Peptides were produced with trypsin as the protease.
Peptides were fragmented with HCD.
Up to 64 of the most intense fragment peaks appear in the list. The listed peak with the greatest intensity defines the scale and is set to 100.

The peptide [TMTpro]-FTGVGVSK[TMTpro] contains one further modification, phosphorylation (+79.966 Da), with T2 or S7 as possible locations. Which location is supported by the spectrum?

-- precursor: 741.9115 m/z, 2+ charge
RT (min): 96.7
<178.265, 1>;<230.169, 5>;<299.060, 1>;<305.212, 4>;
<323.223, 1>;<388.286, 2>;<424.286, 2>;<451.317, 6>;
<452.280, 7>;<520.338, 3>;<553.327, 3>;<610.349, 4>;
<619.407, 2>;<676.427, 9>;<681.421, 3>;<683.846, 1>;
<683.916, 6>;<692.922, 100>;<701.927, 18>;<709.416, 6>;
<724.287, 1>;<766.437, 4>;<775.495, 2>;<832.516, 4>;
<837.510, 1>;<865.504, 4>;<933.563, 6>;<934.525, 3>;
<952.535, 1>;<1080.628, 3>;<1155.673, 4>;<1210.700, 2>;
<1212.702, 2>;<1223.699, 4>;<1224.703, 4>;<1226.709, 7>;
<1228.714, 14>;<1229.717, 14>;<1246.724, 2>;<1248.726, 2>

The location is S7: [TMTpro]-FTGVGVS[Phospho]K[TMTpro]. ion(s): b3 at 610.349, b4 at 709.416 and b6 at 865.504 | fits: S7 | does not fit: T2.

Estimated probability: 99%
Annotated peaks: 692.922 precursor-H3PO4++, 676.427 y4-H3PO4, 452.280 b1, 709.416 b4, 451.317 y1, 933.563 y7-H3PO4, 865.504 b6, 305.212 tag ion, 610.349 b3, 832.516 y6-H3PO4, 766.437 b5, 520.338 y2-H3PO4, 553.327 b2, 934.525 b7-H3PO4, 681.421 a4, 424.286 a1, 619.407 y3-H3PO4, 775.495 y5-H3PO4, 837.510 a6